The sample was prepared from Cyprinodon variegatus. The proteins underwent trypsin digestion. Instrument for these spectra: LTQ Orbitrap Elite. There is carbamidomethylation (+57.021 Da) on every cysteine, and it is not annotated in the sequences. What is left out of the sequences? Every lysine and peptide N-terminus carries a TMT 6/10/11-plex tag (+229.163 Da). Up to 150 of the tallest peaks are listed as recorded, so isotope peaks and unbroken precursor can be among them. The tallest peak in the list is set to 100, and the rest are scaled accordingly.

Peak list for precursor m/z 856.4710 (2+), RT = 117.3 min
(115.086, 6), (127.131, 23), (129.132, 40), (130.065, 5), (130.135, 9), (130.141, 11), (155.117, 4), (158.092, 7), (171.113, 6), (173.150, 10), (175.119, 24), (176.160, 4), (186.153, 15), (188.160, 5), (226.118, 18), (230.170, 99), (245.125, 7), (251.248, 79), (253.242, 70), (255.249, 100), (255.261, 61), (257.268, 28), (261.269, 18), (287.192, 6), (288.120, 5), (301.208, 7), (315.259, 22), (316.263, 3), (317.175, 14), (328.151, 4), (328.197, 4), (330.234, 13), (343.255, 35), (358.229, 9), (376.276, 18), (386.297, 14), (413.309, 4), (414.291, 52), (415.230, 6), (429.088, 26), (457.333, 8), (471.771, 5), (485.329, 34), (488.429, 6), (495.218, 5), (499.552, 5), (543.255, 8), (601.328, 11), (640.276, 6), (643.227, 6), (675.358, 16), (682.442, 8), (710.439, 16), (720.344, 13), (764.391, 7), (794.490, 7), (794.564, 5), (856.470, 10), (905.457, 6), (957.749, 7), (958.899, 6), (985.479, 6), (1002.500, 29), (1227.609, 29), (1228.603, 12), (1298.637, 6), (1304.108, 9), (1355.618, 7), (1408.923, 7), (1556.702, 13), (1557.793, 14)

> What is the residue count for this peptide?
14 amino acid residues.

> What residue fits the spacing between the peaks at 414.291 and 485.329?
The gap is 71.038, which matches alanine (A), residue mass 71.037.

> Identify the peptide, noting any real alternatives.
LAAPQPTEGWSGLR
Confidence: 0.99

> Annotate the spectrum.
ion	m/z
reporter	127.131
reporter	129.132
reporter	130.135
reporter	130.141
y1-NH3	158.092
y1	175.119
whole tag	230.170
internal TEG	288.120
a1	315.259
a1 isotope	316.263
internal PTE	328.151
y3-NH3	328.197
b1	343.255
a2	386.297
b2	414.291
y4-NH3	415.230
a3	457.333
b3	485.329
y6	675.358
a5	682.442
b5	710.439
parent²⁺	856.470
y9-NH3	985.479
y9	1002.500
y11	1227.609
y11 isotope	1228.603
y12	1298.637

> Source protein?
Liver carboxylesterase 2-like (A0A3Q2CHP4), residues 71 to 84; number of other genes with the same peptide: 3.

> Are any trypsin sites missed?
No, none.